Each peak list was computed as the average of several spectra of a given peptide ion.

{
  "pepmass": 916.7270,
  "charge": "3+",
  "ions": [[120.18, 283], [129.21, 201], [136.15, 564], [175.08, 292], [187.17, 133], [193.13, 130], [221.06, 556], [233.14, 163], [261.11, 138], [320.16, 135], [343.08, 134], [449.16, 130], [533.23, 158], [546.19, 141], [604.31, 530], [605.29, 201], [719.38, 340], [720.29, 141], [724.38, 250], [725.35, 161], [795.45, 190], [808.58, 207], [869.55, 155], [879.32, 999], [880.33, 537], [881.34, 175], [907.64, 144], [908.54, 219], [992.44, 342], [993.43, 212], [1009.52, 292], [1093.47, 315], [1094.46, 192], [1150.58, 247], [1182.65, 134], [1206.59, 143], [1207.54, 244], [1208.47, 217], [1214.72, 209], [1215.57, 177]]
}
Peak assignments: immonium F at 120.18; immonium Y at 136.15; y1 at 175.08; a2 at 193.13; b2 at 221.06; b3 at 320.16; b4 at 449.16; y4 at 533.23; b5-NH3 at 546.19; y5 at 604.31; y5 iso1 at 605.29; y6 at 719.38; y6 iso1 at 720.29; y7 at 879.32; y7 iso1 at 880.33; y8 at 992.44; y8 iso1 at 993.43; y9 at 1093.47; y9 iso1 at 1094.46; y19++ at 1150.58; y10 at 1207.54; y10 iso1 at 1208.47
Candidates:
1) YGVENVN(deam)DHFM(ox)AFNTIC(cam)DATQER: 35%
2) YGVENVNDHFM(ox)AFN(deam)TIC(cam)DATQER: 30%
3) YGVEN(deam)VNDHFM(ox)AFNTIC(cam)DATQER: 25%
4) YGVENVNDHFM(ox)AFNTIC(cam)DATQ(deam)ER: 5%
The doubt is over which residue is modified.

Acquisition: Source organism: Zea mays. For these spectra the fragmentation method was HCD. Fragment masses are of low resolution, good to about 0.5 m/z.